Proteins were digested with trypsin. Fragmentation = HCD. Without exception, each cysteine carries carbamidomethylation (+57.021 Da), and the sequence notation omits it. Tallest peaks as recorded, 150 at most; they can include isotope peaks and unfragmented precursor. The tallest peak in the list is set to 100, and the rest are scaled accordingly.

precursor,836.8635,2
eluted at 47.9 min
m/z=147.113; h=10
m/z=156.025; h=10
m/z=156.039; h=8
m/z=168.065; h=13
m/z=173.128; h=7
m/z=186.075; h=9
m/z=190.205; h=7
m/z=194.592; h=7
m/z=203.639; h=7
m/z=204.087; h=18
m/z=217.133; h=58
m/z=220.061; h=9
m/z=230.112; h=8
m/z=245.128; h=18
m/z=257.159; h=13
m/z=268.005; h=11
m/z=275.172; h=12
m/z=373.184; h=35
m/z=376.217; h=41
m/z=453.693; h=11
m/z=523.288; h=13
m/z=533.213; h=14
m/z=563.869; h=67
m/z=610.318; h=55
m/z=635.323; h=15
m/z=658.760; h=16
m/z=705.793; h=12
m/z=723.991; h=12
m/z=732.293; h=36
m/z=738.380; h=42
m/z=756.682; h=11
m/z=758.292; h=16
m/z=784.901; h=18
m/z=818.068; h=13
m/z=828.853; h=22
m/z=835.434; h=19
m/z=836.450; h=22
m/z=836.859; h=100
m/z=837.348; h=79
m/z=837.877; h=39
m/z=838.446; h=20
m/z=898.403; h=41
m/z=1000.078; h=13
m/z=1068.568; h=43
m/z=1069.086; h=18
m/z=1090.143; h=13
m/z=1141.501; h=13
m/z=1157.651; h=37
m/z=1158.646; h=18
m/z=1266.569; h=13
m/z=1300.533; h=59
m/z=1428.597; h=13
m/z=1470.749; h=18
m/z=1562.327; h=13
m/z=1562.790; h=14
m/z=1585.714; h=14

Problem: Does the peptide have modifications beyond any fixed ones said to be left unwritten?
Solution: None.

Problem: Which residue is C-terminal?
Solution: It is lysine (K).

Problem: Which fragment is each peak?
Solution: 147.113 y1+ +K, 275.172 y2+ +Q, 376.217 y3+ +T, 523.288 y4+ +F, 610.318 y5+ +S, 738.380 y7+ +GA, 898.403 y8+ +C, 1300.533 y11+ +CNQ, 1428.597 y12+ +Q, 245.128 b2+ +PF, 373.184 b3+ +Q, 533.213 b4+ +C, 257.159 y2-H2O+, 705.793 y12-H2O++, 758.292 b6-NH3+, 217.133 a2+, 836.859 prec++, 230.112 int. TQ

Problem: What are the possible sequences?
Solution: PFQCNQCGASFTQK
Probability correct: 0.99